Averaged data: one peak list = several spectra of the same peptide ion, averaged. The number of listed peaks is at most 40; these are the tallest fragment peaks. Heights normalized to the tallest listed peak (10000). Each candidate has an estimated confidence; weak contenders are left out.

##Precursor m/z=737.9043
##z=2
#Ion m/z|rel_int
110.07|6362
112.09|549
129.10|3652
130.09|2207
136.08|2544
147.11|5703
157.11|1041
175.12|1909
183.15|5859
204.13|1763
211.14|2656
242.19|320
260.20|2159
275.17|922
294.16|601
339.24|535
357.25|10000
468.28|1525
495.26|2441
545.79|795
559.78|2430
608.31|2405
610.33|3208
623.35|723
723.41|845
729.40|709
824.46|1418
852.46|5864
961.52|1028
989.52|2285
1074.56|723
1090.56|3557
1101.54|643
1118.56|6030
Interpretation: RPIQDLEHEPIK (0.99)
Bonds covered: 7 of 11
Protein match: Inner membrane protein YhjD (yhjD, P37642)
Residues: 9-20
Stretches of unproven order: R1-D5
Annotation: 357.25: y3, 110.07: imm. H, 1118.56: b9, 852.46: b7, 183.15: PI-28 internal, 147.11: y1, 129.10: y1-18, 1090.56: y9-18, 610.33: b5, 211.14: PI internal, 495.26: b8^2, 559.78: b9^2, 608.31: b10^2, 989.52: b8, 130.09: y1-17, 260.20: y2, 468.28: y4-18, 824.46: a7, 961.52: a8, 723.41: b6, 623.35: y5, 729.40: precursor-17^2, 1101.54: b9-17, 112.09: imm. R-17, 339.24: y3-18, 242.19: y2-18

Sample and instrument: Taxon: Escherichia coli. Fragmentation | HCD.